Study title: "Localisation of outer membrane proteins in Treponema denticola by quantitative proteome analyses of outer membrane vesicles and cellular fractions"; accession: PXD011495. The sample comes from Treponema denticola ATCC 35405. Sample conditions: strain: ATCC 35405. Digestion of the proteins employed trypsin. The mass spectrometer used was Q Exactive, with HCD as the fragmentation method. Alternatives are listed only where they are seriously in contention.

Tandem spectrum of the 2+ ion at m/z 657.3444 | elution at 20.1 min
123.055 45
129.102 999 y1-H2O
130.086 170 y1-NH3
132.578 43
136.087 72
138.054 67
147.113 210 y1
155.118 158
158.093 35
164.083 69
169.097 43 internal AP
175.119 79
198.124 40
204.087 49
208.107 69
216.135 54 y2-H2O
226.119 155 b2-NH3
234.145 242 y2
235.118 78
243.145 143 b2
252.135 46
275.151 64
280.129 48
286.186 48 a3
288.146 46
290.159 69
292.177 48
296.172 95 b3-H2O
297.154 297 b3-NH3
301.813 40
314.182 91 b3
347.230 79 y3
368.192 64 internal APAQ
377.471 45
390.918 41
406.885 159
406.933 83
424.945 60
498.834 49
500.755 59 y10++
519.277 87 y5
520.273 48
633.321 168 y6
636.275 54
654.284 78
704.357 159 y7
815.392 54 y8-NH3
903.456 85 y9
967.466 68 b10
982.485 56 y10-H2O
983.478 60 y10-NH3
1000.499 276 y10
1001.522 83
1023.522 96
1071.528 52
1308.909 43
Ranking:
  KNAPAQANGDLSK (0.99)
Modifications: none
Formula: C54H92N18O20
Monoisotopic mass: 1312.6735 Da
Precursor error: +0.5 ppm
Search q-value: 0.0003
Protein: Lipoprotein (TDE_1190, Q73NG3)
Precursor neutral mass: 1312.674 Da